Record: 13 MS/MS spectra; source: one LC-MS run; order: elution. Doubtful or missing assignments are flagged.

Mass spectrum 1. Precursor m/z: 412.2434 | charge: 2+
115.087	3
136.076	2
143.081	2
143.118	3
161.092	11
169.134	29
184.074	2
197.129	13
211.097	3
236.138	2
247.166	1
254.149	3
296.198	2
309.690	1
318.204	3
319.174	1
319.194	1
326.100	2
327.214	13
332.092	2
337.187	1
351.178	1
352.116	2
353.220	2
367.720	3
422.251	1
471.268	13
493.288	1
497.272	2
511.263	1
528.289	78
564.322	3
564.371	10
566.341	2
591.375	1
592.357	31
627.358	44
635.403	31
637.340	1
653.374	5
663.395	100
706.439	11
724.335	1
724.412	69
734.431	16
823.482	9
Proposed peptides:
  AVRPPAAAA: 0.90
Protein's organism: Homo sapiens; Stretches of unproven order: A1-V2, P4-A6
Annotation:
mz,ion
143.081,y2-H2O
143.118,a2
161.092,y2
327.214,b3
337.187,int PPAA
367.720,b8(2+)
422.251,int RPPA
497.272,y6
592.357,b6
635.403,a7
653.374,y7
663.395,b7
706.439,a8
734.431,b8
823.482,parent

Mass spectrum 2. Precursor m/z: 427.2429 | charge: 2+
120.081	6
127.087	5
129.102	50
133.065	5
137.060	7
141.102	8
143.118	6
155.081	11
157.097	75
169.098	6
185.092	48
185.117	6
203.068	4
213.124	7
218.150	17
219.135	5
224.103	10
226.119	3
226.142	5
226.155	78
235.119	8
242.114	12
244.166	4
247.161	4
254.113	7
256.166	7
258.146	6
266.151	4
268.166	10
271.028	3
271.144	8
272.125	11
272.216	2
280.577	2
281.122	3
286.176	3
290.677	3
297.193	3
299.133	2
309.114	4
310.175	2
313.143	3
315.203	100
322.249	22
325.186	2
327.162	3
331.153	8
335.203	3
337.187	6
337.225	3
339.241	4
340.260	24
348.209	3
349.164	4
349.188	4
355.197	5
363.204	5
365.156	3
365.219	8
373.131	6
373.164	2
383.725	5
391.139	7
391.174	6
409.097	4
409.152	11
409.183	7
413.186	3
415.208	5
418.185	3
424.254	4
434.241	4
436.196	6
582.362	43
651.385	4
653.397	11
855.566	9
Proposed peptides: unassigned

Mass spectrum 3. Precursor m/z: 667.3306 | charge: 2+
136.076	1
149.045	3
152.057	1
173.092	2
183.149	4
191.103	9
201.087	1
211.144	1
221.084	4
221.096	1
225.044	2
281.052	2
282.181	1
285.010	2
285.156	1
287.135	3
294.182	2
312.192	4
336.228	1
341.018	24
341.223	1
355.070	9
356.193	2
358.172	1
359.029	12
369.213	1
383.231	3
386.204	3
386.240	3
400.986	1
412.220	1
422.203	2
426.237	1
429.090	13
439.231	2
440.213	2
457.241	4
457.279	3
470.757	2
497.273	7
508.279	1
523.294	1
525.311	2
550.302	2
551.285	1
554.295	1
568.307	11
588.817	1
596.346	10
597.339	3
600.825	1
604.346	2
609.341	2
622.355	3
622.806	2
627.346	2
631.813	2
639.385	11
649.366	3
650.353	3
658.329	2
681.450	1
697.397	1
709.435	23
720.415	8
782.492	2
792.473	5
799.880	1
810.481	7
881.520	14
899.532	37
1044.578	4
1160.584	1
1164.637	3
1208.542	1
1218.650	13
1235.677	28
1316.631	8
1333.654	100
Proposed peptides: none found

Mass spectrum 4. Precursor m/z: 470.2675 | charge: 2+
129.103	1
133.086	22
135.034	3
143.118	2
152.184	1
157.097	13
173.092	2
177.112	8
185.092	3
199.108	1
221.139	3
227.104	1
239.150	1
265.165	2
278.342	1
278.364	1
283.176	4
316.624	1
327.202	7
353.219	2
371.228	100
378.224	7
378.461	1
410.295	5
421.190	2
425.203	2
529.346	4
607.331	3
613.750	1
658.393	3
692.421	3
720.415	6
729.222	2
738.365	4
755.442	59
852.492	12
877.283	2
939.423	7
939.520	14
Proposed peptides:
  SPPEVIRAA: 0.85
Protein's organism: Homo sapiens; Stretches of unproven order: V5-A9
Annotation:
mz,ion
157.097,a2
185.092,b2
378.224,y7(2+)
529.346,y5
658.393,y6
755.442,y7
852.492,y8
939.520,parent

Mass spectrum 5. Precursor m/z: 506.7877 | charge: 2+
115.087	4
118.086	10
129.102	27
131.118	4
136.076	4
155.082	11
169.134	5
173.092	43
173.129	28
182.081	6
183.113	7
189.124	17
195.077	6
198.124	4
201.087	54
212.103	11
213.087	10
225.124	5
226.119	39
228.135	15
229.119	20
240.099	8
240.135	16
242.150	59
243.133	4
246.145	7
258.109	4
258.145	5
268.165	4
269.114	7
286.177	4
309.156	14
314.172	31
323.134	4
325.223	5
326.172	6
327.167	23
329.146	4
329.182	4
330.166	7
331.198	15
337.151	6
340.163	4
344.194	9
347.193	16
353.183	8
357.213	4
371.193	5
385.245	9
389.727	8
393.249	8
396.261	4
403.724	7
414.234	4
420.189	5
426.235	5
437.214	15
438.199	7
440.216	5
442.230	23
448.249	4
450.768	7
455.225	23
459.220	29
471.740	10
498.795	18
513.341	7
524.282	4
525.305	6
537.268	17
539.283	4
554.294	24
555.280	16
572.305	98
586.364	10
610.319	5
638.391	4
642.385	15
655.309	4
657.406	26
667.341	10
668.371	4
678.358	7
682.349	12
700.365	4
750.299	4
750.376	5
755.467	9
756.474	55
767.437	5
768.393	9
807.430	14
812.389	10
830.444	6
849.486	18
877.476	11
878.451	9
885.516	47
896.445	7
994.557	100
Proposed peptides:
  QEIEKPVAV: 0.90
Protein's organism: Homo sapiens; Stretches of unproven order: Q1-E2, P6-V7
Annotation:
mz,ion
118.086,y1
189.124,y2
240.099,b2-H2O
258.109,b2
353.183,b3-H2O
371.193,b3
385.245,y4
403.724,b7-H2O(2+)
448.249,b8(2+)
513.341,y5
610.319,b5-H2O
642.385,y6
755.467,y7
807.430,b7-NH3
877.476,b8-H2O
Probably co-isolated: AEIQPQTQV, charge 2, m/z 507.27; its peaks: b2 201.087, y2 246.145, b3 314.172, y3 347.193, b4 442.230, b5 539.283, y5 572.305, b6 667.341, y6 700.365, b7 768.393, b8 896.445

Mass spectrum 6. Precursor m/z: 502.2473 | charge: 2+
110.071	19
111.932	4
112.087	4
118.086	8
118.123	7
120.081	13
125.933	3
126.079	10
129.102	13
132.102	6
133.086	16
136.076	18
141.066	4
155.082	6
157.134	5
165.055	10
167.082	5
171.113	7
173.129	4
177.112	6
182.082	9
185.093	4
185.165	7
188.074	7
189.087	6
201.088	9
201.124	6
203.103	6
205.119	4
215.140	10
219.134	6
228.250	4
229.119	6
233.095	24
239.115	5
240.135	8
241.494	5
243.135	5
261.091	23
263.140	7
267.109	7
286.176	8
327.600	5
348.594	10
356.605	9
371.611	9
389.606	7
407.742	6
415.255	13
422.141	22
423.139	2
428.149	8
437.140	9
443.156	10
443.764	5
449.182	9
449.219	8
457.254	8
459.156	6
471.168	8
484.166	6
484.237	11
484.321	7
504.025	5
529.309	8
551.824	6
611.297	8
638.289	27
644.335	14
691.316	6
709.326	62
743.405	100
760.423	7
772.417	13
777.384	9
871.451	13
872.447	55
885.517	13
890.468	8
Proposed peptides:
  MEVDRSPGL: 0.98
Protein's organism: Homo sapiens; Stretches of unproven order: R5-S6, P7-G8
Annotation:
mz,ion
112.087,imm. R-NH3
132.102,y1
171.113,y2-H2O
233.095,a2
261.091,b2
286.176,y3
529.309,y5
644.335,y6
743.405,y7
872.447,y8

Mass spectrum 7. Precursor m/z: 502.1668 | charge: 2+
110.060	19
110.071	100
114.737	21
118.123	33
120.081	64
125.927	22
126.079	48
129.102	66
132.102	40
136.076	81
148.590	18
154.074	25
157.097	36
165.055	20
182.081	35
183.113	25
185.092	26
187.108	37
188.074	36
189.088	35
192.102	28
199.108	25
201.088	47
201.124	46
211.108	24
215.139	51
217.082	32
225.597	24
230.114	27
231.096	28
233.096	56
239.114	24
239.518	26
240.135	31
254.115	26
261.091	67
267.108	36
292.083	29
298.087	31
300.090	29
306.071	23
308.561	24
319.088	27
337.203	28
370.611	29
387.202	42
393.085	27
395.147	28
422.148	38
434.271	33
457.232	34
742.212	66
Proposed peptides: no confident match

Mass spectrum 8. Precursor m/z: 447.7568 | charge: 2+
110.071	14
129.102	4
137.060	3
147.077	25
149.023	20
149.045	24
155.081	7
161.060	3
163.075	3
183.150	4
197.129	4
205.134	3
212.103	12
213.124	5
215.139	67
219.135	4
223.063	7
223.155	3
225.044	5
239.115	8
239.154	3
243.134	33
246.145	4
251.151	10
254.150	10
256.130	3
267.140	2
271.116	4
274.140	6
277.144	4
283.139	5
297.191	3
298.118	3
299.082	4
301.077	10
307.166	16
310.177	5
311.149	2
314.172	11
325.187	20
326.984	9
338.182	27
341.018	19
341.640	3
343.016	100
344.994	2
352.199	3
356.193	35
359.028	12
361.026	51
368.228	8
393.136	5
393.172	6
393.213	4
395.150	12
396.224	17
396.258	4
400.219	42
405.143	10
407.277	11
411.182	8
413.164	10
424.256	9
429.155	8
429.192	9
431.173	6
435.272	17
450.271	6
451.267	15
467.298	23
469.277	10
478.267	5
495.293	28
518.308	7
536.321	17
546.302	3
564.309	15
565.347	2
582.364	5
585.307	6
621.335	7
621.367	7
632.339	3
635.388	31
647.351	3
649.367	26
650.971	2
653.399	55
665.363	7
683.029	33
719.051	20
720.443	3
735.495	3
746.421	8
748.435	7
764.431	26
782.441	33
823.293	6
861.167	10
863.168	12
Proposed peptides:
  APNLVPGVGA: 0.85
Protein's organism: Homo sapiens; Stretches of unproven order: A1-N3, P6-G7, G9-A10
Annotation:
mz,ion
147.077,y2
246.145,y3
283.139,b3
368.228,a4
396.224,b4
400.219,y5
467.298,a5
478.267,b5-NH3
495.293,b5
632.339,b7-NH3
649.367,b7
720.443,a8
748.435,b8

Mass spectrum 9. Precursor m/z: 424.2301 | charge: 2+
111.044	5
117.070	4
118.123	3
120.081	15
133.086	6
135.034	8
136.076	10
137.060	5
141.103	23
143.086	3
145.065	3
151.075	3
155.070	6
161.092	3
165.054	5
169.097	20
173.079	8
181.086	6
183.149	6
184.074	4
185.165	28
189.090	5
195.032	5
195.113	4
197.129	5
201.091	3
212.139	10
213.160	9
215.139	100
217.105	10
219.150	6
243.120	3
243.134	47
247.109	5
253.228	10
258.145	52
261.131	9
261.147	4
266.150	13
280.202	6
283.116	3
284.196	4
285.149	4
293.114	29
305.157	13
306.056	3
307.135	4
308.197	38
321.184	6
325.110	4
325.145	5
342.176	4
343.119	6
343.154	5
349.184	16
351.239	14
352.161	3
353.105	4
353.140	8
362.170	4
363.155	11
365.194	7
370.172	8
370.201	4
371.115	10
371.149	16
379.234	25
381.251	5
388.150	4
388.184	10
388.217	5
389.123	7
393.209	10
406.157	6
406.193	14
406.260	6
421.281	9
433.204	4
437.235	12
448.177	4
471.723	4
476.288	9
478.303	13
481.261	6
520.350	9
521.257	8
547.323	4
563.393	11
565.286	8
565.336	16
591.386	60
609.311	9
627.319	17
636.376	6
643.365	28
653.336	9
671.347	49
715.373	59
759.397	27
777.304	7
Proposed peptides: unassigned
Part of the spectrum fits: LVAPPLPAA, charge 2, m/z 424.77; its peaks: y2 161.092, b2 213.160, y3 258.145, b3 284.196, b4 381.251, b5 478.303, y6 565.336, b6 591.386, y7 636.376

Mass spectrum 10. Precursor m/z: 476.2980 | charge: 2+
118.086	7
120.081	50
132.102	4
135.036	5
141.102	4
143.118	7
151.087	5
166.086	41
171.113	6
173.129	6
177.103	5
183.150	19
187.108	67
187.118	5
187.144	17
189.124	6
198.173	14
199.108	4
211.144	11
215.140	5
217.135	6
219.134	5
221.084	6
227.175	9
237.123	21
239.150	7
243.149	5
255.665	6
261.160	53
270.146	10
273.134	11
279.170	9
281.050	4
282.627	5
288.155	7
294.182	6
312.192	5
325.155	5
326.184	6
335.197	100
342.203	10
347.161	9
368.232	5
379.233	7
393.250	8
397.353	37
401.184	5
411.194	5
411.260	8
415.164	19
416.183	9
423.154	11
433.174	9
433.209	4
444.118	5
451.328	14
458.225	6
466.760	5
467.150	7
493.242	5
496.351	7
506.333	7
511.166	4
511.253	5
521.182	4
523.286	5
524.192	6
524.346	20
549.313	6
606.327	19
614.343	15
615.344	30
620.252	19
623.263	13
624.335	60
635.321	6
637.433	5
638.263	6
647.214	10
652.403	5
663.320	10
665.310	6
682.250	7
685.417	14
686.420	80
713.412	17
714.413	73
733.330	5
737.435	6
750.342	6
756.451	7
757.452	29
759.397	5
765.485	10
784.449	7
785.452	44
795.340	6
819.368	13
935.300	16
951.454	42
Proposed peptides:
  SVLQVPLPV: 0.45
  LLPTVAGIPA: 0.05
The fragments do not clearly separate these candidates.
Annotation under the best match:
mz,ion
118.086,y1
187.108,b2
215.140,y2
524.346,y5
652.403,y6
765.485,y7

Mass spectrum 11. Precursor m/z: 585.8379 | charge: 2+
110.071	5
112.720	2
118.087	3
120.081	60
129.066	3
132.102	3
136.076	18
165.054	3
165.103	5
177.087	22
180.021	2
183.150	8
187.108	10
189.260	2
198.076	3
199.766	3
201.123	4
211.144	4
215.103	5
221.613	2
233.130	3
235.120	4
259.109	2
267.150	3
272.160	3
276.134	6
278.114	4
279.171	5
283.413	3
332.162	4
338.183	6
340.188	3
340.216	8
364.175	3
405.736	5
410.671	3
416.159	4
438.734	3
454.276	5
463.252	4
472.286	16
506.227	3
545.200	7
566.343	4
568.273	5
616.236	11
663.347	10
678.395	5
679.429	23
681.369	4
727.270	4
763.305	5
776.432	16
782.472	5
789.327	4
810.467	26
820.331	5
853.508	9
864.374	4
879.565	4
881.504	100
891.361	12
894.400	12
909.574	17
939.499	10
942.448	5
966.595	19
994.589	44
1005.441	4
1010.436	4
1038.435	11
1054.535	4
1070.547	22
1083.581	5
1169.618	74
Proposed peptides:
  RPIQALMAISA: 0.90
Protein's organism: Homo sapiens; Stretches of unproven order: R1-A5, S10-A11
Annotation:
mz,ion
177.087,y2
272.160,y3-H2O
340.216,b6(2+)
405.736,b7(2+)
566.343,b5
679.429,b6
782.472,a7
810.467,b7
853.508,a8
881.504,b8
966.595,a9
994.589,b9

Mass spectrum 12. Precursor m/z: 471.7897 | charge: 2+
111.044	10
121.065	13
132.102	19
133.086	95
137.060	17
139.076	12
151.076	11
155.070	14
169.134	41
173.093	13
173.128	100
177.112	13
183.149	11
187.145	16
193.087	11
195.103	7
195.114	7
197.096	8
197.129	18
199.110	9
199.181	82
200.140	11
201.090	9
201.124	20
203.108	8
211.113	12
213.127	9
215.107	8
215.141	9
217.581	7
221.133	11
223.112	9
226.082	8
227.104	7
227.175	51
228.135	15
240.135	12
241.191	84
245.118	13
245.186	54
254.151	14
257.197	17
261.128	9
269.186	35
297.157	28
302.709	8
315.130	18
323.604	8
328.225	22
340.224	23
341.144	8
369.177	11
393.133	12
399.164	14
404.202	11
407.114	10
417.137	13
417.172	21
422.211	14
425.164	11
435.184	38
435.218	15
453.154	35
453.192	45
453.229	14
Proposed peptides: no confident match

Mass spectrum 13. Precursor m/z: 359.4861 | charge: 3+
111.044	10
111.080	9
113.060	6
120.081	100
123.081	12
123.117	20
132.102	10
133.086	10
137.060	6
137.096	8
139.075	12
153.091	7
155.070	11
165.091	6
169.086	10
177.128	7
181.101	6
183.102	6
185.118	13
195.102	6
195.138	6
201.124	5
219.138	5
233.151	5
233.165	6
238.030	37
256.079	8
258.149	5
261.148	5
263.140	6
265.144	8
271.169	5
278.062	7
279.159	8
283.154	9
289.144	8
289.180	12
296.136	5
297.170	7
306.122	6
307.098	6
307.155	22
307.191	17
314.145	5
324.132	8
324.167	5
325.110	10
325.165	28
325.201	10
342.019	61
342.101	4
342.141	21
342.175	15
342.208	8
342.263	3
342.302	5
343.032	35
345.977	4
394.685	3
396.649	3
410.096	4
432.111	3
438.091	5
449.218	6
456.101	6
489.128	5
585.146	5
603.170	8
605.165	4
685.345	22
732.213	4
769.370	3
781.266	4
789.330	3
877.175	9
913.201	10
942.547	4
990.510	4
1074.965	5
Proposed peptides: none found

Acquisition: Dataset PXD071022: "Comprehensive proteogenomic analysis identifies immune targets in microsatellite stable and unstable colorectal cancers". Taxon: Homo sapiens. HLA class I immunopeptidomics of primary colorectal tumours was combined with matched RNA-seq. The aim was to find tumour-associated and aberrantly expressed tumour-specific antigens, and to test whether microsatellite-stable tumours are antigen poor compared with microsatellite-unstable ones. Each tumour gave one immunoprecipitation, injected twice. Conditions of this sample: material: primary tumor tissue (large intestine); clinical group: mucinous adenocarcinoma; extract: HLA class I peptides (W6/32 immunoprecipitation). Data were acquired on peptides that had not been treated with a protease. Mass spectrometer: Orbitrap Ascend.